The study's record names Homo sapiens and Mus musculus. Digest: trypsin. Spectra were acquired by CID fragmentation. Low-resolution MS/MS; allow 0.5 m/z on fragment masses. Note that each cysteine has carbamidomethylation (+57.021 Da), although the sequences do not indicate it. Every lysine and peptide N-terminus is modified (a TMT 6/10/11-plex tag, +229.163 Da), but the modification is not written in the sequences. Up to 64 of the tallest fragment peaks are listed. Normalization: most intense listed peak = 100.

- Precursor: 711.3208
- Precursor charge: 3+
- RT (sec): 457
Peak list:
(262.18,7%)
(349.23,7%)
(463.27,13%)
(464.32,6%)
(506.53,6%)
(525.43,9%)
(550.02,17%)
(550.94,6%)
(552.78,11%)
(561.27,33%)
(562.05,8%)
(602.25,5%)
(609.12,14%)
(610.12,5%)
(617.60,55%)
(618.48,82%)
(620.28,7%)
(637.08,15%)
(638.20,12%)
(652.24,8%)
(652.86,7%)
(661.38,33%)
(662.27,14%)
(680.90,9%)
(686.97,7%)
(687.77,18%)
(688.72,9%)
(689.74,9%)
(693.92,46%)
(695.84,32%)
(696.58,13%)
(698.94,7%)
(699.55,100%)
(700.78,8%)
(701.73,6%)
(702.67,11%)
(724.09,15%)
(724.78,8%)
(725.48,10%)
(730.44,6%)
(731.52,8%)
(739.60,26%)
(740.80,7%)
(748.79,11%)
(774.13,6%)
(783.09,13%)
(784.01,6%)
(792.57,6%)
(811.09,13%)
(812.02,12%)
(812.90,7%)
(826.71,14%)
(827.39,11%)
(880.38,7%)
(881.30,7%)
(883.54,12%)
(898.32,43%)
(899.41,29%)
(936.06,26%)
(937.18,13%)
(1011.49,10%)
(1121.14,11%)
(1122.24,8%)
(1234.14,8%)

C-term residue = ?
Arginine, written R.

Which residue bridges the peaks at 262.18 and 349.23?
The gap comes to 87.05. The residue that fits is serine (S), residue mass 87.03.

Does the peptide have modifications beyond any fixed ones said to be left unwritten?
No, there is none to report.

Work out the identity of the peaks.
262.18: y2
349.23: y3
463.27: y4
550.02: y5
550.94: y5 isotope
561.27: b10++
602.25: b4
617.60: b11++
637.08: y6
652.24: b12-H2O++
661.38: b12++
695.84: b13-H2O++
724.09: y7
811.09: y8
898.32: y9
899.41: y9 isotope
936.06: b7 or b18++
1121.14: b10
1122.24: b10 isotope

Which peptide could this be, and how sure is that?
- NSGNSSCGGAISSSSSNSSR (confidence 99%)